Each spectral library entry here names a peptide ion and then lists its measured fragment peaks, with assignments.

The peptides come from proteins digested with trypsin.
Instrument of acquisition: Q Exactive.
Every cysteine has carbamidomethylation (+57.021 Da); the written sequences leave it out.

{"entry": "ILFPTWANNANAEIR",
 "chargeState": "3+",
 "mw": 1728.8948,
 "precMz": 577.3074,
 "mz": [110.072, 112.038, 115.087, 120.081, 130.066, 136.076, 141.066, 158.093, 171.113, 175.119, 181.097, 186.087, 199.107, 199.181, 217.135, 227.176, 230.113, 233.165, 245.128, 267.149, 271.177, 288.134, 288.203, 315.127, 317.175, 346.175, 367.174, 385.184, 417.245, 438.214, 488.283, 602.326, 609.285, 623.275, 673.358, 787.394, 901.445, 972.481, 1159.558, 1772.127],
 "rel": [114, 108, 53, 999, 247, 155, 76, 122, 135, 327, 58, 135, 136, 631, 57, 473, 206, 76, 55, 52, 99, 45, 468, 44, 542, 69, 74, 57, 70, 46, 118, 619, 47, 45, 321, 179, 156, 66, 60, 56],
 "ann": ["", "", "", "imm F", "", "", "", "y1-NH3+", "internal PT-CO", "y1+", "internal PT-H2O", "internal AN", "internal PT", "a2+", "internal FP-CO", "b2+", "", "", "internal FP", "", "y2-NH3+", "internal TW", "y2+", "internal NAE", "", "internal FPT", "internal PTW-H2O", "internal PTW", "y3+", "", "y4+", "y5+", "", "", "y6+", "y7+", "y8+", "y9+", "", ""]}
Probability correct: 0.99

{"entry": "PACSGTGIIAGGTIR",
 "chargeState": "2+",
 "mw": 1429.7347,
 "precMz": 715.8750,
 "mz": [110.072, 112.091, 120.081, 129.102, 133.043, 141.102, 147.113, 169.097, 175.119, 225.098, 232.076, 238.118, 248.070, 248.114, 266.123, 266.160, 284.171, 301.134, 325.152, 329.128, 331.204, 335.147, 353.156, 503.293, 535.259, 574.330, 687.413, 800.494, 857.517, 958.566, 989.589, 1015.595, 1016.583, 1102.624, 1103.613, 1104.602, 1259.535, 1262.655, 1333.696, 1334.666],
 "rel": [999, 70, 273, 243, 410, 726, 49, 632, 251, 54, 52, 68, 139, 75, 172, 80, 96, 236, 55, 456, 52, 63, 75, 275, 48, 408, 634, 76, 742, 260, 52, 511, 240, 731, 376, 61, 62, 932, 385, 216],
 "ann": ["", "", "", "", "imm C(cam)", "a2+", "", "b2+", "y1+", "", "internal AC", "", "internal CS", "", "", "", "", "a3+", "", "b3+", "", "", "", "y5+", "", "y6+", "y7+", "y8+", "y9+", "y10+", "", "y11+", "", "y12+", "", "", "", "y13+", "y14+", ""]}
Probability correct: 0.99